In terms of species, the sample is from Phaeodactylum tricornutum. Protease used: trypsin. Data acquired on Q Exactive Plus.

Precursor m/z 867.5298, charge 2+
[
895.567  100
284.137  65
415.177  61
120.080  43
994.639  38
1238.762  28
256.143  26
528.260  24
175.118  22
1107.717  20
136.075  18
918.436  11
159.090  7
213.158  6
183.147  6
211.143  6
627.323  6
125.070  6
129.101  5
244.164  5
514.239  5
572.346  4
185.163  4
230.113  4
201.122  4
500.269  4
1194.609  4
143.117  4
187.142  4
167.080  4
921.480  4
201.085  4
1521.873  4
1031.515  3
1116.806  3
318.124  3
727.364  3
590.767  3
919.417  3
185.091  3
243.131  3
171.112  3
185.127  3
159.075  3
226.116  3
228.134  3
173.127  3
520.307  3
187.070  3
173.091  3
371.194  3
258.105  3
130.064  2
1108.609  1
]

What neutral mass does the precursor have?
Neutral mass = 2 × (m/z − 1.00728) = 1733.045 Da.

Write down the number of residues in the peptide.
The peptide has 15 residues.

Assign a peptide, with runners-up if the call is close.
IVPWMIVPLIQGVLR
Assignment confidence: almost certain, 99%

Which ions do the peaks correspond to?
159.090 imm. W, 175.118 y1, 185.163 a2, 213.158 b2, 415.177 int. PWM, 528.260 int. PWMI, 572.346 y5, 627.323 b5, 895.567 y8, 994.639 y9, 1107.717 y10, 1238.762 y11, 1521.873 y13

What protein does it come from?
Iron starvation induced protein (ISIP2A, B7FYL2), residues 376 to 390.

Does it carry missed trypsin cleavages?
None were missed.

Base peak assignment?
The peak at m/z 895.567 is y8: the last 8 residues (PLIQGVLR), charge 1+.